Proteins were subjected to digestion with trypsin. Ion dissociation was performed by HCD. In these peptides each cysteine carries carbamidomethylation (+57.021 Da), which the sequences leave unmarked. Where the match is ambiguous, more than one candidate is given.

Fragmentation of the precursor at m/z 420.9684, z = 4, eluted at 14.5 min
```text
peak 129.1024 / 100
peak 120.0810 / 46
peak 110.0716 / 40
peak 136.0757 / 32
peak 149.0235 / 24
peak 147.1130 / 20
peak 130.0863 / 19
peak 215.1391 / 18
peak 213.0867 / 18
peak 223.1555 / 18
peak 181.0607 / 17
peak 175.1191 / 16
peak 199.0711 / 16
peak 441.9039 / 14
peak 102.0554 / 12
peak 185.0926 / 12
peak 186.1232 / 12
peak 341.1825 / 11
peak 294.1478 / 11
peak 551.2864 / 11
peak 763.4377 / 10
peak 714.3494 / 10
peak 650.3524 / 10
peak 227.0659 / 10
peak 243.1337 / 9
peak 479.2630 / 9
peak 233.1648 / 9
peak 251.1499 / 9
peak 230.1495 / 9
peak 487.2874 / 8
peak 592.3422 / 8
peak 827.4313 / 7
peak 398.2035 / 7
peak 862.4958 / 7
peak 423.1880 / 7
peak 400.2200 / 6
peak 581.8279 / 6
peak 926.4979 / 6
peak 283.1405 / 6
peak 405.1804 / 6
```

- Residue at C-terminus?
  K (lysine).

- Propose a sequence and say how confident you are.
  LEDPDGKVLYKEM[Oxidation]K
Probability: 99%

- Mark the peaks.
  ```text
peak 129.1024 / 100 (y1-H2O)
peak 120.0810 / 46 (unknown)
peak 110.0716 / 40 (unknown)
peak 136.0757 / 32 (Imm-Y)
peak 149.0235 / 24 (unknown)
peak 147.1130 / 20 (y1)
peak 130.0863 / 19 (y1-NH3)
peak 215.1391 / 18 (a2)
peak 213.0867 / 18 (unknown)
peak 223.1555 / 18 (unknown)
peak 181.0607 / 17 (unknown)
peak 175.1191 / 16 (unknown)
peak 199.0711 / 16 (unknown)
peak 441.9039 / 14 (y11+++)
peak 102.0554 / 12 (Imm-E)
peak 185.0926 / 12 (unknown)
peak 186.1232 / 12 (unknown)
peak 341.1825 / 11 (unknown)
peak 294.1478 / 11 (y2)
peak 551.2864 / 11 (y4)
peak 763.4377 / 10 (y6-CH4SO)
peak 714.3494 / 10 (y5)
peak 650.3524 / 10 (y5-CH4SO)
peak 227.0659 / 10 (unknown)
peak 243.1337 / 9 (b2)
peak 479.2630 / 9 (unknown)
peak 233.1648 / 9 (unknown)
peak 251.1499 / 9 (unknown)
peak 230.1495 / 9 (y2-CH4SO)
peak 487.2874 / 8 (y4-CH4SO)
peak 592.3422 / 8 (unknown)
peak 827.4313 / 7 (y6)
peak 398.2035 / 7 (internal PDGK)
peak 862.4958 / 7 (unknown)
peak 423.1880 / 7 (y3)
peak 400.2200 / 6 (internal DGKV)
peak 581.8279 / 6 (unknown)
peak 926.4979 / 6 (y7)
peak 283.1405 / 6 (unknown)
peak 405.1804 / 6 (y3-H2O)
```

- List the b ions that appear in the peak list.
  b2.

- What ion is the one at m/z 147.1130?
  You are looking at y1 at m/z 147.1130, which corresponds to the last residue (K), charge 1+.

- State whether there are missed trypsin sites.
  2 skipped, after K7 and K11.